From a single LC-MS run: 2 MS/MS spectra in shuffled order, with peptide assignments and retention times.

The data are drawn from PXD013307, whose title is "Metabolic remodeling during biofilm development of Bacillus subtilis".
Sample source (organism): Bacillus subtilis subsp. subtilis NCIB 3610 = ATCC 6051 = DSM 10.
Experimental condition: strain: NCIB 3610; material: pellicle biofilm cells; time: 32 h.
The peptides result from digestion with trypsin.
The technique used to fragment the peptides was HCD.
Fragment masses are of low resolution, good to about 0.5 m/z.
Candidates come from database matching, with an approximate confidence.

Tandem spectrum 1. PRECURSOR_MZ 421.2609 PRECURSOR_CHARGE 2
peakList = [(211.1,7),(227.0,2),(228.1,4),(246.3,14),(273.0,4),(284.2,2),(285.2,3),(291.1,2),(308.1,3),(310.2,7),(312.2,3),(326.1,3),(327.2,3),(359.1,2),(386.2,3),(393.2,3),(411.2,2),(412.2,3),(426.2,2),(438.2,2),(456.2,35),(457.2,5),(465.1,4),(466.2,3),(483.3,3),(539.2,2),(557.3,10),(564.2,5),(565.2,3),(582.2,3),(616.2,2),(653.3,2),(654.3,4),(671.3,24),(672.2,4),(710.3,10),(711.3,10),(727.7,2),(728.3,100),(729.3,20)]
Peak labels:
359.1: y3+
456.2: y4+
557.3: y5+
671.3: y6+
728.3: y7+
285.2: b3+
386.2: b4+
483.3: b5+
228.1: y2-H2O+
438.2: y4-H2O+
539.2: y5-H2O+
653.3: y6-H2O+
654.3: y6-NH3+
710.3: y7-H2O+
711.3: y7-NH3+
465.1: b5-H2O+
457.2: y4+ isotope
672.2: y6+ isotope
729.3: y7+ isotope
Matches:
* IGNTPIVK (0.99)
tR = 53.2 min

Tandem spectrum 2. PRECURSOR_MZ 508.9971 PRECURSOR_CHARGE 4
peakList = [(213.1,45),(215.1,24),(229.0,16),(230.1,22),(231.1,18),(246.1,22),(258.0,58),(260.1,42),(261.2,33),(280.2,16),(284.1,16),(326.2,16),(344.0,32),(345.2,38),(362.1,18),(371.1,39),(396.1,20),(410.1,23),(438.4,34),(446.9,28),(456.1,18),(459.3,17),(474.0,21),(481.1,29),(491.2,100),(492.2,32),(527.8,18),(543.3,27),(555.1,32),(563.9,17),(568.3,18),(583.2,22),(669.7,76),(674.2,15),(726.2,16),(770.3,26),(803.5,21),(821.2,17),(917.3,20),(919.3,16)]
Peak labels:
456.1: y4+
543.3: y5+
770.3: y7+
917.3: y8+
459.3: y8++
527.8: y9++
669.7: y12++
726.2: y13++
258.0: b2+
371.1: b3+
583.2: b5+
481.1: b9-H2O++
230.1: a2+
555.1: y15+++ or a5+
Matches:
* PC[+57.0215]IPDLPDAHFNISHSGR (0.99)
tR = 40.3 min